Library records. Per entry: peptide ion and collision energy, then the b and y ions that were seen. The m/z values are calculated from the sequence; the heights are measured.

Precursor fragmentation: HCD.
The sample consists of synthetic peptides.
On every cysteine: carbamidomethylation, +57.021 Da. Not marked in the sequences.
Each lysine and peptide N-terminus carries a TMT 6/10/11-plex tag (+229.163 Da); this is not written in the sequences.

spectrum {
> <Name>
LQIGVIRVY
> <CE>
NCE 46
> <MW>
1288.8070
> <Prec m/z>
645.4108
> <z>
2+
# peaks
947.567 ... 12 (y8); 853.571 ... 12 (b6); 819.509 ... 10 (y7); 740.487 ... 48 (b5); 706.425 ... 13 (y6)
649.403 ... 3 (y5); 641.418 ... 100 (b4); 584.397 ... 23 (b3); 550.335 ... 5 (y4); 505.340 ... 5 (b7^2)
471.313 ... 71 (b2); 437.251 ... 7 (y3); 410.258 ... 2 (y7^2); 343.254 ... 36 (b1); 281.150 ... 6 (y2)
182.081 ... 5 (y1)
}

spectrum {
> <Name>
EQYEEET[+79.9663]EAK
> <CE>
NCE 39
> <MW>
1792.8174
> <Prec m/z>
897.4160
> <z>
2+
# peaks
1037.463 ... 27 (b6); 908.420 ... 61 (b5); 779.377 ... 73 (b4); 650.335 ... 43 (b3); 576.355 ... 32 (y3)
487.271 ... 80 (b2); 447.313 ... 66 (y2); 376.276 ... 77 (y1); 359.213 ... 100 (b1)
}

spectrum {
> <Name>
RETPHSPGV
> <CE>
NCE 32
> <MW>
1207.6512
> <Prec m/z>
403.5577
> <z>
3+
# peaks
713.414 ... 4 (b4); 616.362 ... 4 (b3); 546.293 ... 29 (b8^2); 517.783 ... 5 (b7^2); 469.256 ... 76 (b6^2)
425.740 ... 100 (b5^2); 359.193 ... 8 (y4); 357.211 ... 3 (b4^2); 308.684 ... 13 (b3^2); 272.160 ... 60 (y3)
175.108 ... 5 (y2); 118.086 ... 12 (y1)
}

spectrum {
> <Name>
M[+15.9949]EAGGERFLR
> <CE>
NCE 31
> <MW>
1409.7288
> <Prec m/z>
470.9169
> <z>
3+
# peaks
834.458 ... 2 (y7); 820.371 ... 5 (b6); 691.328 ... 6 (b5); 634.307 ... 5 (b4); 618.816 ... 20 (b9^2)
577.285 ... 7 (b3); 562.274 ... 8 (b8^2); 517.773 ... 38 (y9^2); 506.248 ... 38 (b2); 488.740 ... 8 (b7^2)
453.251 ... 100 (y8^2); 435.271 ... 27 (y3); 417.733 ... 5 (y7^2); 389.222 ... 4 (y6^2); 377.206 ... 10 (b1)
360.711 ... 2 (y5^2); 296.190 ... 33 (y4^2); 288.203 ... 9 (y2); 218.139 ... 3 (y3^2); 175.119 ... 58 (y1)
}

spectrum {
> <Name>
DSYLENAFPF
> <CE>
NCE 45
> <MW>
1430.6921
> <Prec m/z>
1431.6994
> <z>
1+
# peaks
951.462 ... 19 (b6); 837.414 ... 38 (y7); 708.377 ... 44 (b4); 595.292 ... 90 (b3); 432.229 ... 100 (b2)
345.197 ... 81 (b1); 263.139 ... 10 (y2)
}

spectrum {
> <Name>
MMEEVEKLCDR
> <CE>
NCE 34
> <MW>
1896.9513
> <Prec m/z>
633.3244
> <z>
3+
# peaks
978.447 ... 10 (b6); 862.427 ... 100 (b10^2); 804.914 ... 8 (b9^2); 769.381 ... 27 (y10^2); 750.336 ... 33 (b4)
724.898 ... 22 (b8^2); 703.861 ... 6 (y9^2); 668.356 ... 44 (b7^2); 639.340 ... 25 (y8^2); 621.294 ... 23 (b3)
574.818 ... 37 (y7^2); 563.261 ... 7 (y4); 525.284 ... 6 (y6^2); 492.251 ... 11 (b2); 460.763 ... 27 (y5^2)
450.177 ... 7 (y3); 361.211 ... 21 (b1); 290.146 ... 5 (y2); 175.119 ... 99 (y1)
}